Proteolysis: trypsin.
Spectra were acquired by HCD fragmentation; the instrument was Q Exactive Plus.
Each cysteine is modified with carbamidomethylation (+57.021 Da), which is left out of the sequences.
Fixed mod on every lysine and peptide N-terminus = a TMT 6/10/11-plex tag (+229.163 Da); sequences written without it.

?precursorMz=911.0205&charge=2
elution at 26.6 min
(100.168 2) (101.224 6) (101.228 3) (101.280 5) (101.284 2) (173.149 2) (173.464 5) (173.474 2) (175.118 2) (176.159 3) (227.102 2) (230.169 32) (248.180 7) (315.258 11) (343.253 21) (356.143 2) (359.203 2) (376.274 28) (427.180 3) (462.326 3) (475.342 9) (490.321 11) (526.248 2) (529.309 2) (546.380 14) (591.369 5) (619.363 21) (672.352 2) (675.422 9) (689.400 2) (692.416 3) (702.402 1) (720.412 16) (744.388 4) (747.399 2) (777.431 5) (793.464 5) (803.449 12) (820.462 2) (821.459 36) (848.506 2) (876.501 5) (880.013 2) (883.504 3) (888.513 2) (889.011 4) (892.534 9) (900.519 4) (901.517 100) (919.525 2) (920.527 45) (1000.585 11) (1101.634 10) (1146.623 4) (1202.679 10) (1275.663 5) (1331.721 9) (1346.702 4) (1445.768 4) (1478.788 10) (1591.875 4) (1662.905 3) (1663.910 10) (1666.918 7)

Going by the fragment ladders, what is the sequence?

At charge 2+, a precursor m/z of 911.0205 gives a neutral mass of 1820.026 Da.

y ladder from the C-terminus, baseline water + proton = 19.018:
y1 376.274: +357.256 = K(+229.16)
y2 475.342: +99.068 = V
y3 546.380: +71.038 = A
y4 675.422: +129.042 = E
y6 901.517: +226.095 = perhaps E + P (order unknown)
y7 1000.585: +99.068 = V
y8 1101.634: +101.049 = T
y9 1202.679: +101.045 = T
y10 1331.721: +129.042 = E
y11 1478.788: +147.067 = F
Last y ion to MH+: 342.25 = L/I with the terminal +229.16

Stepping through the b ions from the N-terminus, beginning from a proton (1.007):
b1 343.253: +342.246 = L/I with the terminal +229.16
b2 490.321: +147.068 = F
b3 619.363: +129.042 = E
b4 720.412: +101.049 = T
b5 821.459: +101.047 = T
b6 920.527: +99.068 = V
b8 1146.623: +226.096 = perhaps E + P (order unknown)
b9 1275.663: +129.040 = E
b10 1346.702: +71.039 = A
b11 1445.768: +99.066 = V
MH+ - H2O - last b ion: 357.26 = K(+229.16)

So far the sequence reads LFETTV(226.096 Da)EAVK, with masses in place of the unread parts. L stands for leucine or isoleucine, which have the same mass.

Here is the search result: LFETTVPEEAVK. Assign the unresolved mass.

The gap of 226.096 is PE, calculated 226.095.
The peptide's calculated mass is 1820.034 Da.

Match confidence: 99%
Peak annotations: 901.517 y6 | 920.527 b6 | 821.459 b5 | 230.169 cleaved tag | 376.274 y1 | 343.253 b1 | 619.363 b3 | 720.412 b4 | 546.380 y3 | 803.449 b5-H2O | 315.258 a1 | 490.321 b2 | 1000.585 y7 | 1202.679 y9 | 1478.788 y11 | 1101.634 y8 | 892.534 a6 | 475.342 y2 | 1331.721 y10 | 675.422 y4 | 1275.663 b9 | 793.464 a5 | 591.369 a3 | 1346.702 b10 | 1146.623 b8 | 1445.768 b11 | 462.326 a2 | 883.504 y6-H2O | 692.416 a4 | 427.180 int PEEA | 356.143 int PEE | 227.102 int PE | 526.248 int PEEAV | 702.402 b4-H2O